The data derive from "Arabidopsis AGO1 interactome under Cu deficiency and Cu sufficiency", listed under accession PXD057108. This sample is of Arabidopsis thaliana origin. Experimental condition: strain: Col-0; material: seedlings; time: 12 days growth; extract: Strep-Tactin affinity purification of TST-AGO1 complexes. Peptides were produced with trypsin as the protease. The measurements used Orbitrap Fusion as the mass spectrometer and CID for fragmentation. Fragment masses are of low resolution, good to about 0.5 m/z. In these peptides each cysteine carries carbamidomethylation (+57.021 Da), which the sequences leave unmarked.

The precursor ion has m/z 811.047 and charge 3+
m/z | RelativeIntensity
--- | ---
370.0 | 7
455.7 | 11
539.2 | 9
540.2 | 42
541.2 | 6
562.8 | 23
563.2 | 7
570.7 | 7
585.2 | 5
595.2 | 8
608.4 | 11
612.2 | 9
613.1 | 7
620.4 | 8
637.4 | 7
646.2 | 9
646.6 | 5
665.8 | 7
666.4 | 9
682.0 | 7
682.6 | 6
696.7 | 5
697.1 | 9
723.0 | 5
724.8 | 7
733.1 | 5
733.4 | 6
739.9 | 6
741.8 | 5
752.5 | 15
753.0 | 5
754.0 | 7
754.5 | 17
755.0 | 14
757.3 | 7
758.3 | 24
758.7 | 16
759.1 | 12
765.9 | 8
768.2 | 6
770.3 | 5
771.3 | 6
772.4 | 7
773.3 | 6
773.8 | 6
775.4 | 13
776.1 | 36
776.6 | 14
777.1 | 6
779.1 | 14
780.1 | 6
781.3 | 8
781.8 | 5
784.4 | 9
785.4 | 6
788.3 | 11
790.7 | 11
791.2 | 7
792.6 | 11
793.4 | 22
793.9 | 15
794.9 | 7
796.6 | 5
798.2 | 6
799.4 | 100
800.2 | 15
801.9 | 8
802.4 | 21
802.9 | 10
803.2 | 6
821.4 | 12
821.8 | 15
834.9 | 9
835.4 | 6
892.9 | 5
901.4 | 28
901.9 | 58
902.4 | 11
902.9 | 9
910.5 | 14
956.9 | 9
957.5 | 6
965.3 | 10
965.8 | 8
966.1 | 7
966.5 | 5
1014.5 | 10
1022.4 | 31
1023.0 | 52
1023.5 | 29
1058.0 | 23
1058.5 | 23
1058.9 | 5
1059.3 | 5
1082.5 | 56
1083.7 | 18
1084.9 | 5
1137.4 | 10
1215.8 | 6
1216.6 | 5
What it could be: {"GTGTANQCPTIDGGSETFSFKAGK": "99%"}
PTMs: only the fixed ones
Intensity explained: 16%
Backbone bonds with an ion: 9 of 23
Marked peaks: y12(2+) 608.4, y6-NH3 620.4, y22(3+) 758.7, y7 784.4, y16(2+) 821.8, y17(2+) 901.9, y18(2+) 965.3, y9 1014.5, y19(2+) 1022.4, y20(2+) 1058.0, y22(2+) 1137.4